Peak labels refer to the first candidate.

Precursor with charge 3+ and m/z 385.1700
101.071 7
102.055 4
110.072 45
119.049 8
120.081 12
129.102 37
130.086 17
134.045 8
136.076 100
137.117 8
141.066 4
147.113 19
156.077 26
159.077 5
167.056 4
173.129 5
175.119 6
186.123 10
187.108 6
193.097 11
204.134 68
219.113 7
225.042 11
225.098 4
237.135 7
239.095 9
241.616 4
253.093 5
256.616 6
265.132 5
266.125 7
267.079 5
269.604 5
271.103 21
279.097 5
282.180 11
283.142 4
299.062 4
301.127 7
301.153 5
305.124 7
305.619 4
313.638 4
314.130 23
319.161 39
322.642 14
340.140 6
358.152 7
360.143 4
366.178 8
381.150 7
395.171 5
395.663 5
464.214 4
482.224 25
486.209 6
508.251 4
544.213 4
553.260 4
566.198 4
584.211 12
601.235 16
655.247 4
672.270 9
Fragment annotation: y1+ 147.113, y2+ 204.134, y3+ 319.161, y4+ 482.224, y4++ 241.616, y5+ 553.260, b3+ 358.152, b4+ 486.209, b5+ 601.235, b6+ 672.270, y1-H2O+ 129.102, y1-NH3+ 130.086, y2-H2O+ 186.123, y2-NH3+ 187.108, y3-H2O+ 301.153, y4-H2O+ 464.214, b3-H2O+ 340.140, b5-NH3+ 584.211, b6-NH3+ 655.247, a2+ 193.097, int(HQ) 266.125, int(YD) 279.097, int(YH) 301.127, int(HQD) 381.150, int(YHQD) 544.213, immonium Q 101.071, immonium H 110.072, immonium Y 136.076
Peptide call: GYHQDAYDGK
Certainty: firm, 99%
Modifications: none; Elemental formula: C50H68N14O18; Calculated monoisotopic mass: 1152.4836 Da; Share of listed intensity explained: 64%; Cleavages seen: 7 of 9; Order not fixed by the main ion series: G1-H3

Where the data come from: Sample origin: Homo sapiens. Recorded for this sample: material: prostate tissue, FFPE radical prostatectomy; method: Super-SILAC spike-in standard, Q Exactive; extract: whole cell protein extract, FASP digest, SAX fractionation. Fragmented using HCD.